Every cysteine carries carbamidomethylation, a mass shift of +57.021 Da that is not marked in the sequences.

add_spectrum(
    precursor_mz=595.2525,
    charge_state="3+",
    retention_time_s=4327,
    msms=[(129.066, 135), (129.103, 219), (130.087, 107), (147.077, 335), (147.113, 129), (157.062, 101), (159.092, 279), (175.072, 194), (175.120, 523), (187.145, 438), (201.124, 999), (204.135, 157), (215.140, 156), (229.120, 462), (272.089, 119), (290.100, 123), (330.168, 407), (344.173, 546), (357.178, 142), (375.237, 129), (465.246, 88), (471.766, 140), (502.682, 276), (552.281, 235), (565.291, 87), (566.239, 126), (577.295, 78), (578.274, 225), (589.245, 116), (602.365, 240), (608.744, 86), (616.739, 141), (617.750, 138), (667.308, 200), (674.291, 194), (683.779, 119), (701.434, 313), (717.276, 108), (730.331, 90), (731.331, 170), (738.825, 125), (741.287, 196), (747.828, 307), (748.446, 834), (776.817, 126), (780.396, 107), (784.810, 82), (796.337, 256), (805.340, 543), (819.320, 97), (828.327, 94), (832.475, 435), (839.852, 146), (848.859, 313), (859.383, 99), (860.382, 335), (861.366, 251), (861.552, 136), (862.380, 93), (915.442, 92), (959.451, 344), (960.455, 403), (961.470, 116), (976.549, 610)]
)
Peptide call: SSDFLESAELDSGGFGK with a calcium ion in place of two protons (+37.947 Da) (unlocalised)
ID confidence: 90%
Species: Homo sapiens
Precursor neutral mass: 1782.736 Da
Peak annotations:
129.103,y1-H2O
130.087,y1-NH3
147.077,a2
147.113,y1
157.062,b2-H2O
175.072,b2
204.135,y2
272.089,b3-H2O
290.100,b3
330.168,internal LES
465.246,y5
552.281,y6
566.239,y16^3
589.245,prec-H2O^3
608.744,y12-H2O^2
617.750,y12^2
667.308,y7
674.291,y13^2
738.825,y14-H2O^2
747.828,y14^2
780.396,y8
796.337,y15-H2O^2
805.340,y15^2
839.852,y16-H2O^2
848.859,y16^2

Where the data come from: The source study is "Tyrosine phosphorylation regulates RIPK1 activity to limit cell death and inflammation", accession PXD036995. Sample from Homo sapiens. Sample details: strain: HEK293T; material: cells; genotype: overexpression of Flag-tagged human RIPK1; treatment: anti-Flag pull-down of Flag-RIPK1; extract: anti-Flag immunoprecipitate, in-gel tryptic digest. Digest: trypsin. Fragmentation was carried out by HCD, with Orbitrap Fusion as the instrument.